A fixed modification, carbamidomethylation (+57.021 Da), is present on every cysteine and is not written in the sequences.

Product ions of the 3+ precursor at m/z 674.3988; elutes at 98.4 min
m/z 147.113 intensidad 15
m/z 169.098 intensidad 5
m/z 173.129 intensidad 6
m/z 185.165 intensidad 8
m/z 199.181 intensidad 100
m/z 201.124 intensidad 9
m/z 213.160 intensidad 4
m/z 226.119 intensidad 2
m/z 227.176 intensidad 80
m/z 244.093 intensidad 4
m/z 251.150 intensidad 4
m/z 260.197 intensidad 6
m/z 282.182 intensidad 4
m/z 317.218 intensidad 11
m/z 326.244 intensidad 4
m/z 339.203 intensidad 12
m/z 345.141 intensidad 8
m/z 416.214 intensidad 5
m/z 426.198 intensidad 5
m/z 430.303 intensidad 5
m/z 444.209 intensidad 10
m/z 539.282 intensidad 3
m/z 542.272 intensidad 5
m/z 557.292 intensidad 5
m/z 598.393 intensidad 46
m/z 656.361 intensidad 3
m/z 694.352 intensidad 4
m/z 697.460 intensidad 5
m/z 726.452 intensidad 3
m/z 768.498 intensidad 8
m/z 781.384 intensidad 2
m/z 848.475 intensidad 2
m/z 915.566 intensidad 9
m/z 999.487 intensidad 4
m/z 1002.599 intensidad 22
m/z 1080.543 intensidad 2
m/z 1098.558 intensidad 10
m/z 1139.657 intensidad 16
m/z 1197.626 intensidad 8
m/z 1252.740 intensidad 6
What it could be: {"ILVTGADVLHSFAVPALGIK": 0.99}
Molecular formula: C95H157N23O25 | Monoisotopic mass: 2020.1721 Da | Precursor error: +1.2 ppm | Share of listed intensity explained: 85% | Bond coverage: 13 of 19 | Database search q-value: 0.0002 | Precursor neutral mass: 2020.175 Da
What each peak is: y1 at 147.113, internal PA at 169.098, internal VT-CO at 173.129, internal LV-CO at 185.165, a2 at 199.181, internal VT at 201.124, internal LV at 213.160, b2 at 227.176, internal GAD at 244.093, internal LH at 251.150, y2 at 260.197, internal PAL at 282.182, y3 at 317.218, b3 at 326.244, internal AVPA at 339.203, internal TGAD at 345.141, y4 at 430.303, y6 at 598.393, y7 at 697.460, y8 at 768.498, y17²⁺ at 848.475, y9 at 915.566, y10 at 1002.599, y11 at 1139.657, y12 at 1252.740

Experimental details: Protein digestion was performed with trypsin. These spectra were measured on Q Exactive.